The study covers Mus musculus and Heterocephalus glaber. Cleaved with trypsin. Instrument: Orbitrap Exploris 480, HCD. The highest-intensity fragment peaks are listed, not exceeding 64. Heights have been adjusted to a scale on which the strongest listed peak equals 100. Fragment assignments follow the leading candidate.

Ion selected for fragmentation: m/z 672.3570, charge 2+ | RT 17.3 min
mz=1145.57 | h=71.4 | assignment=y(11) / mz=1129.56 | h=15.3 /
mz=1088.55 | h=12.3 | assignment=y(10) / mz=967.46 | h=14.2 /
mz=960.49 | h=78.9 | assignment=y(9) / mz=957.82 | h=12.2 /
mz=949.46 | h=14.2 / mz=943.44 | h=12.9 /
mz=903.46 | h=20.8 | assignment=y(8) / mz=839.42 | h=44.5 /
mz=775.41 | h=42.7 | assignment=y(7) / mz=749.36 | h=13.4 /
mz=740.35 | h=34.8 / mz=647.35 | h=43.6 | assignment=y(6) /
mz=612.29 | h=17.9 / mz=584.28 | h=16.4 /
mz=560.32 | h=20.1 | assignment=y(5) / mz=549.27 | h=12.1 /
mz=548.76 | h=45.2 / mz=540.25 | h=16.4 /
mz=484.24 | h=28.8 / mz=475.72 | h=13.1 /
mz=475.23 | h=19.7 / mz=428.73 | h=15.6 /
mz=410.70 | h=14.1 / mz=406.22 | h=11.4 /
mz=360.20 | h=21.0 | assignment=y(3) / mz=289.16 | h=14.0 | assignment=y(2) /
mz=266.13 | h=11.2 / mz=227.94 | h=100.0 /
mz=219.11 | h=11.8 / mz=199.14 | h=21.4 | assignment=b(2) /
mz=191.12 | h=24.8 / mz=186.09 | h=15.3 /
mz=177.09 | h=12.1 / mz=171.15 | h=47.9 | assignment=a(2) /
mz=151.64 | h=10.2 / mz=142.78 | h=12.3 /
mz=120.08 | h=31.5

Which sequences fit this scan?
VVGQGQQSSLANR
Assignment confidence: confident, 99%
Alternative assignments: n/a